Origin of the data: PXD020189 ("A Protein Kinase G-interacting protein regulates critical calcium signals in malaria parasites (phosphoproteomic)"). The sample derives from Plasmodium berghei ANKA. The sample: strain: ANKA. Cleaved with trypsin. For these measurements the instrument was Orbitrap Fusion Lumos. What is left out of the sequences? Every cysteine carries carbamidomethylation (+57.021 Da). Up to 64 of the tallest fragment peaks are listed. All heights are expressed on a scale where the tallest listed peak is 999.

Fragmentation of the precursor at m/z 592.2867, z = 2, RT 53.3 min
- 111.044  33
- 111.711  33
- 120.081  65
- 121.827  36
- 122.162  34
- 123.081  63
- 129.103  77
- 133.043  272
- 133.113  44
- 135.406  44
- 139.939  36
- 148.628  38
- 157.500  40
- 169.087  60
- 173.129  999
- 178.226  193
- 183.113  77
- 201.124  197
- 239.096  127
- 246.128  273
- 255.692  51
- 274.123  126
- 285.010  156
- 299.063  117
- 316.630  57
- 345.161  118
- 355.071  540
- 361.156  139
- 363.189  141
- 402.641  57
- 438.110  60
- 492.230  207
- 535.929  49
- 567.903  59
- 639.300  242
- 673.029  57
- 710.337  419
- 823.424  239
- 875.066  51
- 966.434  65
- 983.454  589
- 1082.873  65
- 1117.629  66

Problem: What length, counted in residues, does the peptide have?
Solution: 10 amino acid residues.

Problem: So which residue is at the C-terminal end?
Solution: K = lysine.

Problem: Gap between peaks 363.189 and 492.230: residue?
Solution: Between the peaks lies a gap of 129.041, matching glutamate (E), for which the residue mass is 129.043.

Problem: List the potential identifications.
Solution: SICLAFESEK, very strong

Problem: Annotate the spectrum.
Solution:
y3	363.19
y4	492.23
y5	639.30
y6	710.34
y7	823.42
y8	983.45
b2	201.12
b3	361.16
y1-H2O	129.10
y8-NH3	966.43
b2-H2O	183.11
a2	173.13
internal IC-CO	246.13
internal IC	274.12
internal CLA	345.16
imm F	120.08
imm C(cam)	133.04

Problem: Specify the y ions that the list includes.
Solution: y3, y4, y5, y6, y7 and y8.

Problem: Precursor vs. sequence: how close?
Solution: The computed m/z is 592.2868; the error is therefore -0.2 ppm.